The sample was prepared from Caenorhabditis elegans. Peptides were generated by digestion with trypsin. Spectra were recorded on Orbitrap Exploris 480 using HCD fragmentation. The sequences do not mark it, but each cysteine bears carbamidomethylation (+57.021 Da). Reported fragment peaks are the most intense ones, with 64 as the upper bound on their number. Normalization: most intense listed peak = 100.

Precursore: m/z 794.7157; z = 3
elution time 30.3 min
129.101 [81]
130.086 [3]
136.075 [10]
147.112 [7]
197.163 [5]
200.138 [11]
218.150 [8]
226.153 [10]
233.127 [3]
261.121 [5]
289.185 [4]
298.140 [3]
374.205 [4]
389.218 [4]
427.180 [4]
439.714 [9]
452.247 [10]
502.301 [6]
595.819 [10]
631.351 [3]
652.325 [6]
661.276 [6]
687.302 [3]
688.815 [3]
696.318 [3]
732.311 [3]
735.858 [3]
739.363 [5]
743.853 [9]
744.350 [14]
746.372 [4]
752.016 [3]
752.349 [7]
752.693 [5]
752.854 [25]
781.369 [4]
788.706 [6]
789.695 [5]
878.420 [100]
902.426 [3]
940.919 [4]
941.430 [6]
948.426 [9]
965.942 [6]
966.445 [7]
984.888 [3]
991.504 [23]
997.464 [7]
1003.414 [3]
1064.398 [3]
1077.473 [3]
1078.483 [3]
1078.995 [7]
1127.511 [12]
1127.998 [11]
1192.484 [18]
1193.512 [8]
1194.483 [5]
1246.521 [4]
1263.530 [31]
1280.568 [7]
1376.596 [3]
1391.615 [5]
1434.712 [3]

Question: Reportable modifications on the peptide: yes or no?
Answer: No reportable modification.

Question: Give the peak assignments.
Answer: 129.101 -> y1-H2O, 130.086 -> y1-NH3, 136.075 -> immonium Y, 147.112 -> y1, 200.138 -> y2-H2O, 218.150 -> y2, 226.153 -> b2, 233.127 -> internal PY-CO, 261.121 -> internal PY, 289.185 -> y3, 298.140 -> internal PEA, 374.205 -> internal PYI, 389.218 -> b3, 427.180 -> internal PEAE, 439.714 -> y8++, 452.247 -> y4, 502.301 -> b4, 595.819 -> y11++, 631.351 -> b5, 652.325 -> y6, 661.276 -> internal PEAEYA, 687.302 -> b12-H2O++, 696.318 -> b12++, 743.853 -> b13-H2O++, 744.350 -> b13-NH3++, 746.372 -> b6, 752.016 -> y20+++, 752.349 -> y20+++ M+1, 752.854 -> b13++, 781.369 -> y7, 788.706 -> precursor-H2O+++, 878.420 -> y8, 940.919 -> y17++, 948.426 -> b8, 965.942 -> b17++, 966.445 -> b17++ M+1, 991.504 -> y9, 997.464 -> y18++, 1077.473 -> b9, 1078.483 -> b9 M+1, 1078.995 -> y19++, 1127.511 -> y20++, 1192.484 -> b10, 1246.521 -> b11-NH3, 1263.530 -> b11, 1391.615 -> b12, 1434.712 -> y13

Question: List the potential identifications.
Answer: KPYIEDSDEDAKLPEAEYAAK (prob. 99%)